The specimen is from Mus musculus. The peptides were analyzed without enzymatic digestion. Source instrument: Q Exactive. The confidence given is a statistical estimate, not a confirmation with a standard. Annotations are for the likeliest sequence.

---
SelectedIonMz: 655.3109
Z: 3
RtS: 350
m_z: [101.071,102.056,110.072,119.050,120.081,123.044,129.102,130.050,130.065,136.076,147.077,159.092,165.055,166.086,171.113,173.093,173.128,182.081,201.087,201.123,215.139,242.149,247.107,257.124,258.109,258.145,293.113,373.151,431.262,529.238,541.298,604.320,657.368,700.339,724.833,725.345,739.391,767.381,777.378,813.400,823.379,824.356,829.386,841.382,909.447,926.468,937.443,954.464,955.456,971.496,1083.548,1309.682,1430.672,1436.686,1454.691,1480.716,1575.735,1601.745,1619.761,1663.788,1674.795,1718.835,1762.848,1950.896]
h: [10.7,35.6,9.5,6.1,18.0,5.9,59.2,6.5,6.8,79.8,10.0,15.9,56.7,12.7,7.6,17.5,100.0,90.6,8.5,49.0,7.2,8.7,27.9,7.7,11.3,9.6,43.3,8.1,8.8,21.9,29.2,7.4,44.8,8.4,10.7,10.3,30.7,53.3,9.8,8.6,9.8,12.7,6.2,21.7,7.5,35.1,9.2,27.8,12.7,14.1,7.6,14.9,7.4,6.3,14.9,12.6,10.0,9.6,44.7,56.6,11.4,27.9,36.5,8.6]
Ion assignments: [(182.081, "y(1)"), (258.109, "b(2)"), (529.238, "b(4)"), (841.382, "b(7)"), (954.464, "b(8)"), (1454.691, "b(12)"), (293.113, "y(2)-H2O"), (824.356, "b(7)-NH3"), (937.443, "b(8)-NH3"), (1436.686, "b(12)-H2O"), (101.071, "a(1)"), (926.468, "a(8)"), (373.151, "internal WGE"), (102.056, "imm(E)"), (136.076, "imm(Y)"), (159.092, "imm(W)")]
Best candidate: QERDPTNIKWGEAGAEY - fairly confident
Elemental formula: C85H126N24O30; Theoretical neutral mass: 1962.9072 Da; Precursor error: +1.9 ppm; Explained intensity: 32%; Bonds covered: 6 of 16; Measured neutral mass: 1962.911 Da; Residues the ladder does not order: Q1-E2, R3-D4, P5-N7, K9-E12, A13-E16